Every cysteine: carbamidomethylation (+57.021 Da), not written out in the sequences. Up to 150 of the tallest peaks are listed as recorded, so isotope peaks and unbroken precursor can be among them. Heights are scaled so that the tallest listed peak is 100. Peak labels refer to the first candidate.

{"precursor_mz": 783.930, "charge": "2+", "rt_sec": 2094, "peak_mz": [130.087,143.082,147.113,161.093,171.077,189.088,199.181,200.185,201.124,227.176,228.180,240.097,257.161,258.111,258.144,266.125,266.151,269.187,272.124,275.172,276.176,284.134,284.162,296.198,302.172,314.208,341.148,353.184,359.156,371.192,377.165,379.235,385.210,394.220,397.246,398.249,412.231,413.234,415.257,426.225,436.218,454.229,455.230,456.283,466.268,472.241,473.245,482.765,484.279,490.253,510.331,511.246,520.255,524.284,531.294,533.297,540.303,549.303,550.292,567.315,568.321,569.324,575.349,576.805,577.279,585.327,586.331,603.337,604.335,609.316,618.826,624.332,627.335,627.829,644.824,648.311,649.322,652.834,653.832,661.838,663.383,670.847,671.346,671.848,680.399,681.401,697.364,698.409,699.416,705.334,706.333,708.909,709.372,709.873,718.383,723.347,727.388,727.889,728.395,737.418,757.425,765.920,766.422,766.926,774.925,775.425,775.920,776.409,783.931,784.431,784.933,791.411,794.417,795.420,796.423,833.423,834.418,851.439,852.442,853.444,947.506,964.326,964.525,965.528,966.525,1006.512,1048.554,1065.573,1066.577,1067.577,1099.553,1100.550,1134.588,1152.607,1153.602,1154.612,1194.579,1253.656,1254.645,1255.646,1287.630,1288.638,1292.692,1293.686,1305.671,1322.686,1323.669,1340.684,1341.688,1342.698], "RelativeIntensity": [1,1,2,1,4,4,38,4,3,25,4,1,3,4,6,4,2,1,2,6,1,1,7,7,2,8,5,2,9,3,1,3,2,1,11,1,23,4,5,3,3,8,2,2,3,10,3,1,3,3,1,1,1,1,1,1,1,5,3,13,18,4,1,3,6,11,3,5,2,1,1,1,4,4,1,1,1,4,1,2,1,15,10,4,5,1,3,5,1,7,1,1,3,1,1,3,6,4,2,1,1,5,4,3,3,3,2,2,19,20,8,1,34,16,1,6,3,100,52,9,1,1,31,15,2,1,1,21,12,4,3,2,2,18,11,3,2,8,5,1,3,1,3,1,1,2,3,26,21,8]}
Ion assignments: y8 851.439, y8 13C 852.442, a2 199.181, y7 794.417, y9 964.525, y13 1340.684, b2 227.176, y3 412.231, y13 13C 1341.688, y10 1065.573, parent^2 13C 784.431, parent^2 783.931, y5 568.321, y11 1152.607, y7 13C 795.420, y9 13C 965.528, y13^2 670.847, y10 13C 1066.577, b6-H2O 585.327, b4-H2O 397.246, y11 13C 1153.602, y13^2 13C 671.346, y8 13C2 853.444, y13 13C2 1342.698, b3 314.208, parent^2 13C2 784.933, y12 1253.656, b3-H2O 296.198, int LST-H2O 284.162, y2 275.172, y8-H2O 833.423, y2-NH3 258.144, y14^2 727.388, b7-H2O 698.409, int GPEG 341.148, b4 415.257, b6 603.337, y3 13C 413.234, y14^2 13C 727.889, y5 13C 569.324, int ST 189.088, y12^2 627.335, y10 13C2 1067.577, int ST-H2O 171.077, int HQ 266.125, a2 13C 200.185, b2 13C 228.180, y13^2 13C2 671.848, y13-NH3 1323.669, b6-H2O 13C 586.331, parent-H2O^2 774.925, int LS 201.124, parent-H2O^2 13C 775.425, b5-H2O 484.279, y11 13C2 1154.612, y11^2 576.805, y8^2 426.225, y2-H2O 257.161, y6 697.364, b13 1292.692, parent-H2O^2 13C2 775.920, int LST 302.172, y7-H2O 776.409, y13-H2O 1322.686, y14^2 13C2 728.395, y9 13C2 966.525, y1 147.113, y11-H2O 1134.588, b6 13C 604.335, y13-H2O^2 661.838, int ST-CO 161.093, y7 13C2 796.423, int PEGVH 520.255, int STST 377.165, b13 13C 1293.686, y9^2 482.765, int PEGVHQ 648.311, b4-H2O 13C 398.249, y10-H2O^2 524.284, y1-NH3 130.087, y3-H2O 394.220, y9-NH3 947.506, y10-NH3 1048.554, b7-H2O 13C 699.416, y14-H2O^2 718.383, y2 13C 276.176
ID: ILSTSTIGPEGVHQK
ID confidence: 0.99
Close rivals: none found
Molecular formula: C68H115N19O23 | Monoisotopic mass: 1565.8413 Da | Intensity explained: 81% | Bond coverage: 13 of 14 | Order not shown by the fragments: G11-V12

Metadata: Species of origin: Homo sapiens. Peptides were fragmented with HCD.